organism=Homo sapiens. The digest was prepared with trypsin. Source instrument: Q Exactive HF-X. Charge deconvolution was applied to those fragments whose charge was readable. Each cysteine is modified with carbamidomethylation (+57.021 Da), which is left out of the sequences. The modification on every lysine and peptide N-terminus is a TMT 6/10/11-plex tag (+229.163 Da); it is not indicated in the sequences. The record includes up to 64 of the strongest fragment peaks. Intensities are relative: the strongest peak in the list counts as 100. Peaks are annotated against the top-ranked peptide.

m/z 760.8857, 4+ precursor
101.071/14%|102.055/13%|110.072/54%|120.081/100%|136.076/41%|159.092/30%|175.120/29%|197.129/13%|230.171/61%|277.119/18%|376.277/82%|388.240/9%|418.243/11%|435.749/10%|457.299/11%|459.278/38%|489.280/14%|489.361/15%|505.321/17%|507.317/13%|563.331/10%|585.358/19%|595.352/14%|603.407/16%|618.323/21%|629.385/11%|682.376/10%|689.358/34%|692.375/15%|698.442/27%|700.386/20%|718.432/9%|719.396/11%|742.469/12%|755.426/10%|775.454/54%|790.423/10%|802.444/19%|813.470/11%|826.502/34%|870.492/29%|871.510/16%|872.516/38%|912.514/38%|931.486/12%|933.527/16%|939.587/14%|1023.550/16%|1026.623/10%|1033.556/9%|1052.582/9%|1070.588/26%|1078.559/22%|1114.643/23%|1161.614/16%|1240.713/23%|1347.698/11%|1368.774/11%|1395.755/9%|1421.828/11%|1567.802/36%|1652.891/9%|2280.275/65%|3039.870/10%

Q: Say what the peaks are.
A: 101.071 [imm Q], 102.055 [imm E], 120.081 [imm F], 136.076 [imm Y], 159.092 [imm W], 175.120 [y1], 230.171 [tag ion], 388.240 [b2], 418.243 [y4], 459.278 [b3], 489.280 [y5], 618.323 [y6], 682.376 [b6-18], 689.358 [y7], 700.386 [b6], 802.444 [y8], 813.470 [b7], 870.492 [b8], 931.486 [y9], 1033.556 [b9], 1078.559 [y10], 1161.614 [b10], 1347.698 [b11]

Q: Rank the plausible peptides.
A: SAAPGSLGYQWLSDGSGVFEIAEASGVR
Conf.: confident, 99%

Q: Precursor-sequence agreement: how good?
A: From the calculated m/z, 760.8858, an error of -0.1 ppm follows.